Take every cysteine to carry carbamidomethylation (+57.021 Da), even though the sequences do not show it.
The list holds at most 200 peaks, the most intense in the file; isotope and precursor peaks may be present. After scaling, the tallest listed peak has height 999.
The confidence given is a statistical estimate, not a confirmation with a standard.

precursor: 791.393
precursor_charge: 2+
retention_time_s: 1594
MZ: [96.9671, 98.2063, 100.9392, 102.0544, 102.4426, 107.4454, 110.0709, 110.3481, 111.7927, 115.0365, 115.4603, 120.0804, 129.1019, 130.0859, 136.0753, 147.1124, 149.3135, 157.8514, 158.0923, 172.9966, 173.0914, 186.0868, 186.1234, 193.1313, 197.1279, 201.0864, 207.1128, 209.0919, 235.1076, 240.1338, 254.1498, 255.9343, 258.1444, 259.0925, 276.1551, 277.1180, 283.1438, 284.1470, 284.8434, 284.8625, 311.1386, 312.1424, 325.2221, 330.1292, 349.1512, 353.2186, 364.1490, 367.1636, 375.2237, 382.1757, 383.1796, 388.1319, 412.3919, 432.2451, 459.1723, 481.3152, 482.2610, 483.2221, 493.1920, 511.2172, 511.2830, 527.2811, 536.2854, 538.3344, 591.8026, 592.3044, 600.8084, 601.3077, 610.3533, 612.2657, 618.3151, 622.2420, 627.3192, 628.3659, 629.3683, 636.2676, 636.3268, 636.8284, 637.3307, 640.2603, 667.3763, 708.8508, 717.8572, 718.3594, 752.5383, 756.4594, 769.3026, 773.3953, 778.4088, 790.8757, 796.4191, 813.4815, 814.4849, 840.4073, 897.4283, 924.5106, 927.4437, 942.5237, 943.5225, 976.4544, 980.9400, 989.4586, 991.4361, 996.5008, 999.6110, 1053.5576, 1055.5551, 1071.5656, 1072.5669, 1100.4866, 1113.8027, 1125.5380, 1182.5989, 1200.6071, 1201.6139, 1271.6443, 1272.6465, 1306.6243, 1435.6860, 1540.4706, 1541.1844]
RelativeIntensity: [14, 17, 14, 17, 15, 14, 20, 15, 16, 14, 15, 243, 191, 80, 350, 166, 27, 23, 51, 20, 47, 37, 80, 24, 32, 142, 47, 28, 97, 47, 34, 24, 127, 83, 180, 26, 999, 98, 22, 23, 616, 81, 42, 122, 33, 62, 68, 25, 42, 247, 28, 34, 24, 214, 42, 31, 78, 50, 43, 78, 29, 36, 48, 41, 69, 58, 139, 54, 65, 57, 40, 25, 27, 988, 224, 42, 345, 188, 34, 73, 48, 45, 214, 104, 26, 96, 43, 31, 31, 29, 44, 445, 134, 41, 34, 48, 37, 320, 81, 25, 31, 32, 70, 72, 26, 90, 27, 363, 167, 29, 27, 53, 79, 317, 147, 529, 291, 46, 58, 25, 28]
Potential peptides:
#1 FYAEEEGKPVGVEK | very high
Mods: none; Chemical formula: C72H108N16O24; Theoretical neutral mass: 1580.7722 Da; Matched intensity: 87%; Backbone bonds with an ion: 12 of 13; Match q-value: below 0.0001; Species: Prevotella intermedia; Observed mass: 1580.771 Da; Stretches of unproven order: P9-V10
Fragment annotation:
E immonium 102.0544
F immonium 120.0804
y1-H2O 129.1019
y1-NH3 130.0859
Y immonium 136.0753
y1 147.1124
internal-AE-CO 173.0914
internal-GK 186.1234
internal-PV 197.1279
internal-AE 201.0864
internal-YA-CO 207.1128
internal-YA 235.1076
internal-PVG 254.1498
y2-H2O 258.1444
internal-EE 259.0925
y2 276.1551
a2 283.1438
a2 isotope 284.1470
b2 311.1386
b2 isotope 312.1424
internal-KPV 325.2221
internal-AEE 330.1292
internal-PVGV 353.2186
internal-YAE 364.1490
y3 375.2237
b3 382.1757
b3 isotope 383.1796
internal-EEE 388.1319
y4 432.2451
internal-AEEE 459.1723
internal-PVGVE 482.2610
a4 483.2221
internal-YAEE 493.1920
b4 511.2172
y10-H2O++ 527.2811
y10++ 536.2854
y11-H2O++ 591.8026
y11-H2O++ isotope 592.3044
y11++ 600.8084
y11++ isotope 601.3077
y6-H2O 610.3533
a5 612.2657
y12-H2O++ 627.3192
y6 628.3659
y6 isotope 629.3683
y12++ 636.3268
y12++ isotope 636.8284
y12++ 2nd isotope 637.3307
b5 640.2603
y13-H2O++ 708.8508
y13++ 717.8572
y13++ isotope 718.3594
y7 756.4594
b6 769.3026
y8 813.4815
y8 isotope 814.4849
y9-H2O 924.5106
y9 942.5237
y9 isotope 943.5225
y10-H2O 1053.5576
y10 1071.5656
y10 isotope 1072.5669
y11-H2O 1182.5989
y11 1200.6071
y11 isotope 1201.6139
y12 1271.6443
y12 isotope 1272.6465
b12 1306.6243

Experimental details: The sample originates from Prevotella intermedia ATCC 25611 = DSM 20706. Sample details: strain: ATCC 25611. Proteins were proteolysed with trypsin. Mass spectrometer: Orbitrap Fusion Lumos.